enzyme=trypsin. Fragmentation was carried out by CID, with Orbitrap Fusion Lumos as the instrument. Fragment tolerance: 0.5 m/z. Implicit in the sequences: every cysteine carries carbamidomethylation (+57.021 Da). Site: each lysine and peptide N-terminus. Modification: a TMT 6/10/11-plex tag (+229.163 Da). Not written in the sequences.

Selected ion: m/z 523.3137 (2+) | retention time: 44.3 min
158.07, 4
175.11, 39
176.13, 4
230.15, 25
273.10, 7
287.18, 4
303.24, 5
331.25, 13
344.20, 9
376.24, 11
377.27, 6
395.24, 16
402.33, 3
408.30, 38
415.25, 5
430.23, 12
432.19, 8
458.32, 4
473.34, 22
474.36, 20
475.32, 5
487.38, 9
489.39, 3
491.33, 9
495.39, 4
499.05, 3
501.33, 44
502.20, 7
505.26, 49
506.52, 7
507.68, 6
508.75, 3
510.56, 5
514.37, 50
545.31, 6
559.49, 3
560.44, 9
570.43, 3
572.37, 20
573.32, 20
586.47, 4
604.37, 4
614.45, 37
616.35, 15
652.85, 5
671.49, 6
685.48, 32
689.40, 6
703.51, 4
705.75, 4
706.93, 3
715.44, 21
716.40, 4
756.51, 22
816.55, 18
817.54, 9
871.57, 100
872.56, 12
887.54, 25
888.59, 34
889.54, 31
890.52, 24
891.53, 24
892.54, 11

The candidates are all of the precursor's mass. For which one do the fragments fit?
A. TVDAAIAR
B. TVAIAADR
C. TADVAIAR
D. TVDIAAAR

B fits best. Tally of matched b and y ions: 8 for A, 13 for B, 7 for C and 8 for D.

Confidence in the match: 99%
Assignments:
- 871.57: b7
- 514.37: parent-H2O(2+)
- 501.33: b3
- 175.11: y1
- 614.45: b4
- 685.48: b5
- 473.34: a3
- 756.51: b6
- 715.44: y7
- 616.35: y6
- 331.25: b1
- 872.56: b7 13C
- 430.23: b2
- 344.20: y3-NH3
- 432.19: y4
- 502.20: b3 13C
- 545.31: y5
- 415.25: y4-NH3
- 303.24: a1
- 716.40: y7 13C
- 158.07: y1-NH3
- 586.47: a4
- 402.33: a2